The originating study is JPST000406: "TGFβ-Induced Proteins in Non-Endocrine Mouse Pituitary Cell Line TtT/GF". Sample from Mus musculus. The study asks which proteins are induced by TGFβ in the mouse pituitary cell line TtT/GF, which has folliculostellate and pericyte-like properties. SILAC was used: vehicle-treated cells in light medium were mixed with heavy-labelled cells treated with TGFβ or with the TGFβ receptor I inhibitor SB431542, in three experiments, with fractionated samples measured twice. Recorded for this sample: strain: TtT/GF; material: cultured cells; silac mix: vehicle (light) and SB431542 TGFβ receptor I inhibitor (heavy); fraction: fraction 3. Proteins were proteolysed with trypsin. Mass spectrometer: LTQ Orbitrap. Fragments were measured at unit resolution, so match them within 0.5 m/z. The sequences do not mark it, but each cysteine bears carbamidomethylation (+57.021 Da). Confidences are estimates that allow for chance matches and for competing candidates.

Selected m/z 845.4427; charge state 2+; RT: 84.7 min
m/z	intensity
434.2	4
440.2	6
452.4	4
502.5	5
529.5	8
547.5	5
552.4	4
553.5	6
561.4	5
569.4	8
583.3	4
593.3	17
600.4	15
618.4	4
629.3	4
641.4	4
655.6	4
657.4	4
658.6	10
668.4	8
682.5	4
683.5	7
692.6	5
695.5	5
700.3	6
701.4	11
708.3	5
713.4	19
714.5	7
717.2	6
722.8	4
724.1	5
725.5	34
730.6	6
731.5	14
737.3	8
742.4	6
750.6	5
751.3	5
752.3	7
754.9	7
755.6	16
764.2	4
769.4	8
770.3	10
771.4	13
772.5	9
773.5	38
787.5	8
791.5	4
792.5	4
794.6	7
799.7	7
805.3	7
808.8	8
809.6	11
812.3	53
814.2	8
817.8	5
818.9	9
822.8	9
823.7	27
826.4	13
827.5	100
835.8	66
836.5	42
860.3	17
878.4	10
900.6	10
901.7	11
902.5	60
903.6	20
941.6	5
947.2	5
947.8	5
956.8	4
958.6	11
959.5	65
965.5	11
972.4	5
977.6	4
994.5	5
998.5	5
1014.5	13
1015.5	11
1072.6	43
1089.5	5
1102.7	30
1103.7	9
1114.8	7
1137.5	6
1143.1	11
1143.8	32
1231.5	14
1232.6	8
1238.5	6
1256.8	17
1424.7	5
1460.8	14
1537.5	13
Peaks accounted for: 434.2 [b4], 452.4 [y4], 529.5 [b5-H2O], 547.5 [b5], 553.5 [y5], 600.4 [b6-H2O], 618.4 [b6], 668.4 [y6], 708.3 [y7-NH3], 713.4 [b7-H2O], 725.5 [y7], 731.5 [b7], 812.3 [y8], 836.5 [p-H2O++], 878.4 [b8], 941.6 [y9-H2O], 959.5 [y9], 965.5 [b9], 1072.6 [y10], 1137.5 [b11], 1143.8 [y11], 1256.8 [y12], 1424.7 [b14], 1460.8 [y14]
First choice: TQGFLALFSGDTGEIK(+6) - 99%
Calculated monoisotopic mass: 1688.8717 Da | Precursor error: -0.5 ppm | Share of listed intensity explained: 33% | Backbone bonds with an ion: 11 of 15 | Protein match: RuvB-like 2 (Ruvbl2, Q9WTM5) | Protein's organism: Mus musculus | Measured neutral mass: 1688.871 Da